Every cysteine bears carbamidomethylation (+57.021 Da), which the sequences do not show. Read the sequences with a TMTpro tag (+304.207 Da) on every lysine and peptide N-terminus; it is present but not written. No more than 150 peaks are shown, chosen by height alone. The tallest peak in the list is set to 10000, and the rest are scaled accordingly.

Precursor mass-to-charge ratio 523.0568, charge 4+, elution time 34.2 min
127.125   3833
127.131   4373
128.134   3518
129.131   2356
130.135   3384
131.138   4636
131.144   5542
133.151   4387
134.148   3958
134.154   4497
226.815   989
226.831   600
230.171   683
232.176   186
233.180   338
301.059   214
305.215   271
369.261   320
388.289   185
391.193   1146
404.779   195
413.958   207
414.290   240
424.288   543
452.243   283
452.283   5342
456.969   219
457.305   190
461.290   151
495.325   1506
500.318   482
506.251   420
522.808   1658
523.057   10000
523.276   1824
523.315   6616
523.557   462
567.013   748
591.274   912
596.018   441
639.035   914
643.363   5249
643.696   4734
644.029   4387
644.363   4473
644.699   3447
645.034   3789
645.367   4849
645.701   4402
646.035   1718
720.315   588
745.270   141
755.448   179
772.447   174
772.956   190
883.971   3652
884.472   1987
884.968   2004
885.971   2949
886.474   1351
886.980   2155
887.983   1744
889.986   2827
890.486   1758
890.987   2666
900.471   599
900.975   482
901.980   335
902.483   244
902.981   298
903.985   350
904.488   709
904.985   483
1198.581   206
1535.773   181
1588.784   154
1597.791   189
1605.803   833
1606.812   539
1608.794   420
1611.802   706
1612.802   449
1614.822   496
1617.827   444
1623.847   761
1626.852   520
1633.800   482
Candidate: KAKEEAESER
Certainty: good
Runners-up: none
PTMs: only the fixed ones | Formula: C71[13C]21H156N18[15N]6O29 | Monoisotopic mass: 2088.1997 Da | Precursor error: -0.8 ppm | Explained intensity: 38% | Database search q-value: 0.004 | Organism: Bdellovibrio bacteriovorus | Order not shown by the fragments: A6-E7
Fragment assignments:
y3	391.193
y5	591.274
y6	720.315
b1++	369.261
b2++	404.779
b3+++	414.290
b5+++	500.318
b7+++	567.013
b8+++	596.018
b9+++	639.035
p++++	523.057
tag ion	305.215
tag reporter	127.125
tag reporter	127.131
tag reporter	128.134
tag reporter	129.131
tag reporter	130.135
tag reporter	131.138
tag reporter	131.144
tag reporter	133.151
tag reporter	134.148
tag reporter	134.154

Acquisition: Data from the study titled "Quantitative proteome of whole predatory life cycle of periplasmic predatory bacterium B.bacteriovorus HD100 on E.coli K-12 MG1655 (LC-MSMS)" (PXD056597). Species sampled: Bdellovibrio bacteriovorus HD100. The sample was digested using trypsin. Instrument: Orbitrap Fusion Lumos.